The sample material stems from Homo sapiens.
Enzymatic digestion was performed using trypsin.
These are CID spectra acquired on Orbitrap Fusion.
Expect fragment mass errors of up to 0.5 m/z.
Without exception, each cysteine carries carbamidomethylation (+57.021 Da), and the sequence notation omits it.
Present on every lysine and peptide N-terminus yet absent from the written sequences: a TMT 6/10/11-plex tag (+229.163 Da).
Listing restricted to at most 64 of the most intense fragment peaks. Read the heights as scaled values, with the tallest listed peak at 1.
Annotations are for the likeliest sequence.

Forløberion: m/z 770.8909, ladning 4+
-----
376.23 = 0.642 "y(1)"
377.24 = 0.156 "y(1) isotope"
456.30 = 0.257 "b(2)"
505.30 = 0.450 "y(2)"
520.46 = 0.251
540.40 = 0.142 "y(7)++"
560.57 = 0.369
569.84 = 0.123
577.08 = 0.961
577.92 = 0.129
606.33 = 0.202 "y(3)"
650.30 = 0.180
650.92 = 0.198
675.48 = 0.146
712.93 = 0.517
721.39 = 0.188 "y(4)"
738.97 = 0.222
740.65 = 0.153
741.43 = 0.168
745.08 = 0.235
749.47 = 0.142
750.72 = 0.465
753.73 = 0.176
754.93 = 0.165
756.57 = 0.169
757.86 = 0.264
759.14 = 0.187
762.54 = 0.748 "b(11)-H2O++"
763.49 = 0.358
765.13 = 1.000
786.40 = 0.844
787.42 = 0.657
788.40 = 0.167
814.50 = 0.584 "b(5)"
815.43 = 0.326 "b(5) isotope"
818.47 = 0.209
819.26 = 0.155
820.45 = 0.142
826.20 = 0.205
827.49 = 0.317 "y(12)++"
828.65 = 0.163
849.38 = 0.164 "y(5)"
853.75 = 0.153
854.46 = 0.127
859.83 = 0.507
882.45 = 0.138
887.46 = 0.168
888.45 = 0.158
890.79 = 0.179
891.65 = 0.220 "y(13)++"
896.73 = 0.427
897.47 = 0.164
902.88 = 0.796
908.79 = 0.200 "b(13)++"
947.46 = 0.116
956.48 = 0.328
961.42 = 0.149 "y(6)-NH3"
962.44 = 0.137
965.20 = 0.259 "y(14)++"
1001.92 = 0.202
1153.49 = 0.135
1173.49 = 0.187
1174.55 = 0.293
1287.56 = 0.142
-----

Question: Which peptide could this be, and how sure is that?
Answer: LLPFNPQLFQNNCGETEQDTEK
Assignment confidence: 99%

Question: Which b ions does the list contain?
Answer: b2, b5 and b13.

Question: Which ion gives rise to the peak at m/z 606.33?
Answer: The ion y(3) gives the peak at m/z 606.33; it corresponds to the last 3 residues (TEK), charge 1+.

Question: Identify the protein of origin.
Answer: Endonuclease domain-containing 1 protein (ENDOD1, O94919), residues 257 to 278.